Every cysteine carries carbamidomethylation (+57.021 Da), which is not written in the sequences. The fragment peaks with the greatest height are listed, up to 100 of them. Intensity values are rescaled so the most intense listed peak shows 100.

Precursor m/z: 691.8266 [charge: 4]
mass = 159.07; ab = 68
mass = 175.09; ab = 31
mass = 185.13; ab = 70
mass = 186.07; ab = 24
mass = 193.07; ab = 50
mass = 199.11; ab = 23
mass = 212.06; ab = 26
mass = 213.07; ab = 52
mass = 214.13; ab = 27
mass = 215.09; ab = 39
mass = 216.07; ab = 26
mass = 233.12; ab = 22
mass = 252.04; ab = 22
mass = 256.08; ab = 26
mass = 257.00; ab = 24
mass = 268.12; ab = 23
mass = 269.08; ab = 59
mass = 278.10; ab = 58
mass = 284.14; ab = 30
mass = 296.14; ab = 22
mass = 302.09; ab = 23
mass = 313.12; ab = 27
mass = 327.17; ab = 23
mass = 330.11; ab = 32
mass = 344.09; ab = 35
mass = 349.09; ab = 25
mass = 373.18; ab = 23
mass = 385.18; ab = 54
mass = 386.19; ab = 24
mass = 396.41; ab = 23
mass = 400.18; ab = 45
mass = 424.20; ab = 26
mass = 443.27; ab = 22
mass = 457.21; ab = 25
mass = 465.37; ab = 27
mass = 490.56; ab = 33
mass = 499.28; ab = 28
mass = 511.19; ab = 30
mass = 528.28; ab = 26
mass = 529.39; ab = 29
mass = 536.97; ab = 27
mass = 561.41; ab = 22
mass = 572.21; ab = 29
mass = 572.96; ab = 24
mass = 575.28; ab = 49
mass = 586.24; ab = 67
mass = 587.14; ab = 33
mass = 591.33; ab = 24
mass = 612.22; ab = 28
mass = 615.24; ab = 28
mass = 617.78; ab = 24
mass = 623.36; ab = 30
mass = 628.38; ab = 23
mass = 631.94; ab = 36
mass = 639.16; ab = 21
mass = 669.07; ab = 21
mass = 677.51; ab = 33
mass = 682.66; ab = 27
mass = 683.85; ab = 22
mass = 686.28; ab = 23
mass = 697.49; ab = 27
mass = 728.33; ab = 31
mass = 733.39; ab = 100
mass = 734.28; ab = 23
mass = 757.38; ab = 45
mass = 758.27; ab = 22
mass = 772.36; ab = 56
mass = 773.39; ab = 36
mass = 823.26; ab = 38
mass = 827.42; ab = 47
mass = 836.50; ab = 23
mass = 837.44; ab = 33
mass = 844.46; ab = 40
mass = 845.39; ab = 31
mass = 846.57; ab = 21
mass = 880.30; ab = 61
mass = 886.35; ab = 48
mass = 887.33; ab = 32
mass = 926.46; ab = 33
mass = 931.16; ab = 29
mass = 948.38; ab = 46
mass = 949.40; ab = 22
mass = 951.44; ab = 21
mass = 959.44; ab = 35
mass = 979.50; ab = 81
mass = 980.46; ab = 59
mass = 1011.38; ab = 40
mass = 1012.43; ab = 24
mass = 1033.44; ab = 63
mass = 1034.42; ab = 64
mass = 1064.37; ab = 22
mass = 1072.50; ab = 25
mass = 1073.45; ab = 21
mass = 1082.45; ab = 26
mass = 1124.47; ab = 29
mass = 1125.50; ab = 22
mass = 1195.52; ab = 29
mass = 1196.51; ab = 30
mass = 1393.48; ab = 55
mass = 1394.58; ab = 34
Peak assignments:
mz,ion
212.06,y2+
269.08,y3+
302.09,a3+
313.12,b3-NH3+
330.11,b3+
400.18,y4+
443.27,b4+
572.21,b5-H2O+
575.28,b11++
586.24,y6+
587.14,y6+ iso1
631.94,b12++
686.28,y13++ or b6-H2O+
697.49,b13++
733.39,y7+
734.28,y7+ iso1
948.38,y9+
949.40,y9+ iso1
Putative peptide: SNQLFNGHGGHIMPPTQSQFGEMGGK(+8) (very strong, 98%)
Cleavages seen: 11 of 25; From protein: Eukaryotic translation initiation factor 4 gamma 2 (EIF4G2, P78344); Protein positions: 403-428

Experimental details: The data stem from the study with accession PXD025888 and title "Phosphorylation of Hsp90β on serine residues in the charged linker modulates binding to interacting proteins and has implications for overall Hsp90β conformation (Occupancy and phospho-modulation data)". The sample was prepared from Homo sapiens. Instrument | Orbitrap Fusion. Fragment m/z values are accurate only to about 0.5.